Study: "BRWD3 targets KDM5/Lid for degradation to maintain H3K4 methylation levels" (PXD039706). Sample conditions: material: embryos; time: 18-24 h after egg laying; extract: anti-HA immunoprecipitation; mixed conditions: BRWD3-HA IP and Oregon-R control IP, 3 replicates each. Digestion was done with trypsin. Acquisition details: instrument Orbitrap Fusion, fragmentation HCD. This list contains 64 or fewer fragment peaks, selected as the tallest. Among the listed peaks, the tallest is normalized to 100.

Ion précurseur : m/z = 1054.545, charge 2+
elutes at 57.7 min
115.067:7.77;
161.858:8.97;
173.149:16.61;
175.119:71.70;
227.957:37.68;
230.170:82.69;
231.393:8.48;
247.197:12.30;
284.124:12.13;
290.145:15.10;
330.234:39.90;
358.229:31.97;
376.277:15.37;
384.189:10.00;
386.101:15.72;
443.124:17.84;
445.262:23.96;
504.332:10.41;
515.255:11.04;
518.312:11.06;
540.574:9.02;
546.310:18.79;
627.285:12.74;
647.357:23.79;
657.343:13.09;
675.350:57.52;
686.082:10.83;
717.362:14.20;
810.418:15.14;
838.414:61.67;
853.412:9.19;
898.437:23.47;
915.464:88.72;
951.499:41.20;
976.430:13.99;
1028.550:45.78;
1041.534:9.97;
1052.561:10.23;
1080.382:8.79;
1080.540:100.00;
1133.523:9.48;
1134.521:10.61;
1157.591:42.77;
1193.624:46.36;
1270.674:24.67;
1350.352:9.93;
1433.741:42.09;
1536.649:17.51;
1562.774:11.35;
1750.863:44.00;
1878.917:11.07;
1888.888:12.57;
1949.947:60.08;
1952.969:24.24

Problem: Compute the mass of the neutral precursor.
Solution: It comes to 2107.075 Da, via (m/z − 1.00728) × 2.

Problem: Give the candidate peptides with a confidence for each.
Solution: [+229.1629]-QSTEYLELPTGQQQTR
Probability correct: 99%
Also possible: none close

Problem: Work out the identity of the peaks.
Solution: {"y_1+": 175.119, "whole tag": 230.170, "a_1+": 330.234, "b_1+": 358.229, "int. PTGQ": 384.189, "b_2+": 445.262, "y_4-NH3+": 515.255, "a_3+": 518.312, "b_3+": 546.310, "a_4+": 647.357, "b_4-H2O+": 657.343, "b_4+": 675.350, "y_6+": 717.362, "a_5+": 810.418, "b_5+": 838.414, "y_8-NH3+": 898.437, "y_8+": 915.464, "b_6+": 951.499, "y_9+": 1028.550, "b_7+": 1080.540, "y_10+": 1157.591, "b_8+": 1193.624, "y_11+": 1270.674, "y_12+": 1433.741, "y_13+": 1562.774, "y_15+": 1750.863}

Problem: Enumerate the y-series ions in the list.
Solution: y1, y6, y8, y9, y10, y11, y12, y13 and y15.

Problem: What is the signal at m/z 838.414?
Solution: m/z 838.414 is b_5+: the first 5 residues (QSTEY), charge 1+.

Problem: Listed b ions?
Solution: b1, b2, b3, b4, b5, b6, b7 and b8.